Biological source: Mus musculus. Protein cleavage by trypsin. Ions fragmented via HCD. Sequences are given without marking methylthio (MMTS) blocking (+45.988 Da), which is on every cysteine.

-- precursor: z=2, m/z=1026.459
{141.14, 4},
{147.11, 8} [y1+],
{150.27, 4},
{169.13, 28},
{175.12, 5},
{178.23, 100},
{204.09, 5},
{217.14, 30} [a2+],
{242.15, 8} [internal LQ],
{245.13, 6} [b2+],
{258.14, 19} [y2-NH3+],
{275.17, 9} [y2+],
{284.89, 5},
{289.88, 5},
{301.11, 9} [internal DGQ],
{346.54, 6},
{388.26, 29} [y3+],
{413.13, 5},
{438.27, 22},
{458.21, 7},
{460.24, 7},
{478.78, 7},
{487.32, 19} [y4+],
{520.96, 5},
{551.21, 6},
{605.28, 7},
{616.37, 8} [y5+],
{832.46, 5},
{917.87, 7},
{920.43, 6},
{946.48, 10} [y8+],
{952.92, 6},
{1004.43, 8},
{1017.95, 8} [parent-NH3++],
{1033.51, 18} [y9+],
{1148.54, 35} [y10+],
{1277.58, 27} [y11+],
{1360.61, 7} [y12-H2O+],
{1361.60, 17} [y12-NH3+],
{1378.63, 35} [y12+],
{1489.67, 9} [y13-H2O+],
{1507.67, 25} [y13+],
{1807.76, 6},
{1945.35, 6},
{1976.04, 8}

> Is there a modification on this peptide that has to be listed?
No modifications to list.

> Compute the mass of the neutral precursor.
Neutral mass = 2 × (m/z − 1.00728) = 2050.903 Da.

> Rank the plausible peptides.
* LMDGQETEDSDSQEVLQK (confidence 99%)